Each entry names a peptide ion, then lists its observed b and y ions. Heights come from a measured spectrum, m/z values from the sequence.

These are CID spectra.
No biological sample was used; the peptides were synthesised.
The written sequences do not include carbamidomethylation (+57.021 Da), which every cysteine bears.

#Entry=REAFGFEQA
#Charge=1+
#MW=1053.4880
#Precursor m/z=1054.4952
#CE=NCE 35
m=837.389 i=1.00 b7
m=965.448 i=0.30 b8
m=708.346 i=0.15 b6
m=504.257 i=0.05 b4
m=561.278 i=0.05 b5
m=357.188 i=0.02 b3
m=698.314 i=0.02 y6
m=769.352 i=0.02 y7
m=898.394 i=0.02 y8
//

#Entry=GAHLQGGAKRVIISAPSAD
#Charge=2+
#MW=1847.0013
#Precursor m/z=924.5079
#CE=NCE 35
m=730.428 i=1.00 b15^2
m=857.989 i=0.66 b18^2
m=1301.780 i=0.65 b13
m=1459.849 i=0.61 b15
m=1188.696 i=0.41 b12
m=389.167 i=0.35 y4
m=860.479 i=0.30 y17^2
m=1341.749 i=0.28 y14
m=651.394 i=0.16 b13^2
m=778.955 i=0.15 b16^2
m=773.404 i=0.14 y8
m=1028.573 i=0.13 y10
m=1284.727 i=0.13 y13
m=379.209 i=0.12 b4
m=694.910 i=0.11 b14^2
m=660.320 i=0.10 y7
m=1469.807 i=0.10 y15
m=460.204 i=0.09 y5
m=692.347 i=0.09 b8
m=822.471 i=0.09 b17^2
m=976.544 i=0.09 b10
m=1075.612 i=0.09 b11
m=1156.668 i=0.09 y11
m=547.236 i=0.08 y6
m=594.852 i=0.08 b12^2
m=1388.812 i=0.08 b14
m=507.267 i=0.07 b5
m=621.310 i=0.06 b7
m=266.125 i=0.04 b3
m=564.289 i=0.04 b6
m=1582.891 i=0.04 y16
m=820.442 i=0.03 b9
m=872.472 i=0.03 y9
m=538.310 i=0.02 b11^2
m=578.838 i=0.01 y11^2
m=642.867 i=0.01 y13^2
m=791.949 i=0.01 y16^2
//

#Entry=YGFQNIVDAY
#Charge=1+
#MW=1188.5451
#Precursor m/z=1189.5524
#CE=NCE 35
m=1008.479 i=1.00 b9
m=723.346 i=0.48 b6
m=937.441 i=0.46 b8
m=822.414 i=0.40 b7
m=694.341 i=0.08 y6
m=496.219 i=0.07 b4
m=610.262 i=0.06 b5
m=1026.489 i=0.05 y9
m=969.468 i=0.02 y8
m=580.298 i=0.01 y5
//

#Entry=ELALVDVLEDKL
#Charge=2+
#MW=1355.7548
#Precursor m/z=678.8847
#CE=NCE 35
m=831.446 i=1.00 y7
m=613.337 i=0.82 b11^2
m=930.514 i=0.80 y8
m=504.266 i=0.38 y4
m=617.350 i=0.36 y5
m=526.324 i=0.34 b5
m=740.419 i=0.29 b7
m=1114.635 i=0.27 y10
m=614.363 i=0.26 y11^2
m=853.503 i=0.22 b8
m=1043.598 i=0.21 y9
m=375.224 i=0.19 y3
m=1097.573 i=0.19 b10
m=641.350 i=0.18 b6
m=982.546 i=0.18 b9
m=427.255 i=0.17 b4
m=314.171 i=0.14 b3
m=243.134 i=0.12 b2
m=716.419 i=0.12 y6
m=522.303 i=0.07 y9^2
m=1225.667 i=0.07 b11
m=260.197 i=0.06 y2
m=557.821 i=0.03 y10^2
m=416.227 i=0.02 y7^2
m=465.761 i=0.02 y8^2
m=1227.719 i=0.02 y11
//

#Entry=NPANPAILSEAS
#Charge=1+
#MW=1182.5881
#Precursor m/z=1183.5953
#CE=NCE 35
m=1078.553 i=1.00 b11
m=1007.516 i=0.49 b10
m=787.420 i=0.44 y8
m=791.441 i=0.44 b8
m=678.357 i=0.30 b7
m=1069.552 i=0.20 y11
m=878.473 i=0.16 b9
m=901.463 i=0.10 y9
m=565.273 i=0.09 b6
m=972.500 i=0.07 y10
m=397.183 i=0.03 b4
m=494.236 i=0.01 b5
m=619.330 i=0.01 y6
//

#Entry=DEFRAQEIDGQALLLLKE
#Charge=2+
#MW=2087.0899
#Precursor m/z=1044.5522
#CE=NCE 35
m=984.609 i=1.00 y9
m=987.039 i=0.81 y17^2
m=922.517 i=0.79 y16^2
m=971.026 i=0.73 b17^2
m=680.810 i=0.69 b12^2
m=737.352 i=0.50 b13^2
m=989.469 i=0.48 b8
m=876.385 i=0.37 b7
m=793.894 i=0.31 b14^2
m=728.492 i=0.27 y6
m=850.436 i=0.23 b15^2
m=671.385 i=0.19 y12^2
m=927.587 i=0.17 y8
m=615.408 i=0.15 y5
m=747.342 i=0.15 b6
m=799.529 i=0.13 y7
m=502.324 i=0.12 y4
m=906.978 i=0.12 b16^2
m=619.283 i=0.10 b5
m=645.291 i=0.10 b11^2
m=389.239 i=0.08 y3
m=548.246 i=0.08 b4
m=581.262 i=0.06 b10^2
m=392.145 i=0.04 b3
m=550.322 i=0.04 y10^2
m=606.864 i=0.04 y11^2
m=770.933 i=0.04 y14^2
m=735.414 i=0.02 y13^2
//

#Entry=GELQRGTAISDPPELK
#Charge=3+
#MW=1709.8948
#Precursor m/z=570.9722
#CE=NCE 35
m=463.756 i=1.00 b9^2
m=583.345 i=0.86 y5
m=785.404 i=0.71 y7
m=449.748 i=0.55 y8^2
m=507.272 i=0.47 b10^2
m=564.786 i=0.38 b11^2
m=698.372 i=0.38 y6
m=584.315 i=0.31 b5
m=813.421 i=0.25 b8
m=762.923 i=0.23 y14^2
m=407.214 i=0.20 b8^2
m=393.206 i=0.13 y7^2
m=292.176 i=0.11 y5^2
m=726.360 i=0.11 b14^2
m=782.902 i=0.11 b15^2
m=742.384 i=0.10 b7
m=898.488 i=0.10 y8
m=706.381 i=0.09 y13^2
m=926.505 i=0.09 b9
m=371.696 i=0.06 b7^2
m=485.266 i=0.05 y9^2
m=486.292 i=0.04 y4
m=969.525 i=0.04 y9
m=260.197 i=0.03 y2
m=300.155 i=0.03 b3
m=1128.564 i=0.03 b11
m=187.071 i=0.02 b2
m=349.690 i=0.02 y6^2
m=389.239 i=0.02 y3
m=428.214 i=0.02 b4
m=535.790 i=0.02 y10^2
m=613.312 i=0.02 b12^2
m=641.337 i=0.02 b6
m=642.351 i=0.02 y12^2
m=564.301 i=0.01 y11^2
//

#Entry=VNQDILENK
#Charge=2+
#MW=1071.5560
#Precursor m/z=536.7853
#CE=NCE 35
m=261.156 i=1.00 y2
m=390.198 i=0.89 y3
m=503.282 i=0.89 y4
m=812.415 i=0.67 b7
m=570.288 i=0.56 b5
m=683.372 i=0.56 b6
m=926.458 i=0.33 b8
m=214.119 i=0.22 b2
//

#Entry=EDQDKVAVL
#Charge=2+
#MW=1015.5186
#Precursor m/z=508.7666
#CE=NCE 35
m=443.219 i=1.00 b8^2
m=885.431 i=0.35 b8
m=444.245 i=0.34 y8^2
m=786.363 i=0.23 b7
m=231.170 i=0.17 y2
m=401.276 i=0.06 y4
m=644.398 i=0.06 y6
m=386.732 i=0.05 y7^2
m=393.685 i=0.05 b7^2
m=715.326 i=0.04 b6
m=772.456 i=0.04 y7
m=245.077 i=0.03 b2
m=302.207 i=0.03 y3
m=488.162 i=0.03 b4
m=529.371 i=0.03 y5
m=616.257 i=0.03 b5
m=373.135 i=0.02 b3
//

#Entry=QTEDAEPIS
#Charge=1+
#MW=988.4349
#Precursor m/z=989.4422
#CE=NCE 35
m=674.263 i=1.00 b6
m=884.400 i=0.93 b8
m=474.183 i=0.07 b4
m=771.316 i=0.06 b7
m=445.229 i=0.05 y4
m=545.220 i=0.03 b5
m=316.187 i=0.02 y3
m=760.336 i=0.02 y7
m=861.384 i=0.02 y8
m=359.156 i=0.01 b3
m=516.266 i=0.01 y5
m=631.293 i=0.01 y6
//

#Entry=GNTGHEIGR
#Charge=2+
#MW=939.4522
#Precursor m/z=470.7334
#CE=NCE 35
m=385.201 i=1.00 y7^2
m=611.326 i=0.65 y5
m=668.347 i=0.52 y6
m=345.224 i=0.45 y3
m=306.167 i=0.36 y5^2
m=334.677 i=0.29 y6^2
m=232.140 i=0.26 y2
m=442.223 i=0.22 y8^2
m=596.242 i=0.22 b6
m=175.119 i=0.17 y1
m=709.326 i=0.16 b7
m=769.395 i=0.16 y7
m=474.267 i=0.11 y4
m=172.072 i=0.10 b2
m=273.119 i=0.08 b3
m=766.348 i=0.06 b8
m=330.141 i=0.05 b4
m=237.637 i=0.02 y4^2
m=355.167 i=0.02 b7^2
m=383.678 i=0.02 b8^2
m=234.104 i=0.01 b5^2
//